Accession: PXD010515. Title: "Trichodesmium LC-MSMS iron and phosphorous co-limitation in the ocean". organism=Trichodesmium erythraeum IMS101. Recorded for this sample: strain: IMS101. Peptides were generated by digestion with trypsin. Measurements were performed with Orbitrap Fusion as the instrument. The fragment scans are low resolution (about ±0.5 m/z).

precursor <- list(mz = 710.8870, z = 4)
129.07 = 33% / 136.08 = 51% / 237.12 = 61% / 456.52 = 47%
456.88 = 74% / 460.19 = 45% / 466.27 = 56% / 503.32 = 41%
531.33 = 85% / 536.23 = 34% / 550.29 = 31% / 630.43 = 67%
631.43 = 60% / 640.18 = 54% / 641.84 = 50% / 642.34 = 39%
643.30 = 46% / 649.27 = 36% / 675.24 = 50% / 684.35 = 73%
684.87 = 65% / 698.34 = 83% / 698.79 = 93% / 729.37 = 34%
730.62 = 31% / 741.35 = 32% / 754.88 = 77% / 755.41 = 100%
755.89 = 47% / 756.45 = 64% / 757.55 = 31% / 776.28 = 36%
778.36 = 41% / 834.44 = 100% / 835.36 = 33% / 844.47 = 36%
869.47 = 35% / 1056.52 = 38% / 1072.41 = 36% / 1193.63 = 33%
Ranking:
  HVEIALDHRPN(deam)IIIDDGSDVVATLVK, probability 60%
  HVEIALDHRPNIIIDDGSDVVATLVK with an M+1 precursor, probability 20%
  HVEIALDHR(cit)PNIIIDDGSDVVATLVK, probability 5%
Protein: Adenosylhomocysteinase (ahcY, Q111K6) | Location: 117-142 | Measured neutral mass: 2839.519 Da
Fragment ions for the first candidate: 129.07: y1-H2O, 237.12: b2, 460.19: y4, 531.33: y5, 536.23: b9²⁺, 550.29: b5, 630.43: y6, 642.34: b11²⁺, 729.37: y7, 755.41: b13²⁺, 778.36: b7, 844.47: y8, 869.47: b15²⁺, 1056.52: b19²⁺